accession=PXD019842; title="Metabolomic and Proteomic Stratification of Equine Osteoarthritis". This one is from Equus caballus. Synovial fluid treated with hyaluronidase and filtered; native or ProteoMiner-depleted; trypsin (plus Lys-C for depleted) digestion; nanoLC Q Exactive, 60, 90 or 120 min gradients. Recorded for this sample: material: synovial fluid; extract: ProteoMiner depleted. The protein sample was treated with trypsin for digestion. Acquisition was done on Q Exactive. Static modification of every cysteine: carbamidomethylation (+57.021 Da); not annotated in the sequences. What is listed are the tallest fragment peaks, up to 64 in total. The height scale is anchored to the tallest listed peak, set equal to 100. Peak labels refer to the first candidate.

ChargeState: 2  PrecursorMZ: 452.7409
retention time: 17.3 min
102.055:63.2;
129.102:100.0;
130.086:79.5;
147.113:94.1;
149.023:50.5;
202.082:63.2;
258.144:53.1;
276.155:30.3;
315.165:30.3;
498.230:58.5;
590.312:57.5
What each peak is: {"y1 +K": 147.113, "y2 +E": 276.155, "y5 +SNL": 590.312, "b3 +QSV": 315.165, "y1-18": 129.102, "y1-17": 130.086, "y2-18": 258.144, "b5-18": 498.230, "int. SN": 202.082, "imm(E)": 102.055}
Match: QSVSNLEK (likely, 75%)